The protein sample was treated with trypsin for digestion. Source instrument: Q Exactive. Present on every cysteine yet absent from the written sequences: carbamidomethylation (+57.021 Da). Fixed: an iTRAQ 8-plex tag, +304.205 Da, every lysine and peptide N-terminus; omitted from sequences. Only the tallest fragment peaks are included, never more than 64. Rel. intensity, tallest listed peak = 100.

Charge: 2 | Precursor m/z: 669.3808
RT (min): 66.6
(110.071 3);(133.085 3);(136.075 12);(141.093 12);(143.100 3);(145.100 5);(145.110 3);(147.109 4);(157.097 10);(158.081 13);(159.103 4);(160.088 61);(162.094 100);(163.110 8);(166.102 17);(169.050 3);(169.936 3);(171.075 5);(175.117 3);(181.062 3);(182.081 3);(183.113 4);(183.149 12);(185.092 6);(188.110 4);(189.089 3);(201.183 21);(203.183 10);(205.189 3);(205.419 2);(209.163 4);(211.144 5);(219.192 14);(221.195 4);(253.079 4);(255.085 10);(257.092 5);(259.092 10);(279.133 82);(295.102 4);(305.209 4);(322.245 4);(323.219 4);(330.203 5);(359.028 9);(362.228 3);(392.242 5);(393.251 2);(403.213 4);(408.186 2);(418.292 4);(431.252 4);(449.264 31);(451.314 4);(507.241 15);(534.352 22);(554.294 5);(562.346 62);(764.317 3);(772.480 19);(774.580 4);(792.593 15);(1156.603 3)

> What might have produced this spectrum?
SGIPIVTSPY
Chance of being right: 98%

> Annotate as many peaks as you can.
- y1, 182.081
- y2, 279.133
- b1, 392.242
- b2, 449.264
- b3, 562.346
- b5, 772.480
- b2-H2O, 431.252
- a3, 534.352
- Imm-Y, 136.075
- intact tag, 305.209

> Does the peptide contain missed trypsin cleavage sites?
No missed sites.

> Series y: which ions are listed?
y1 and y2.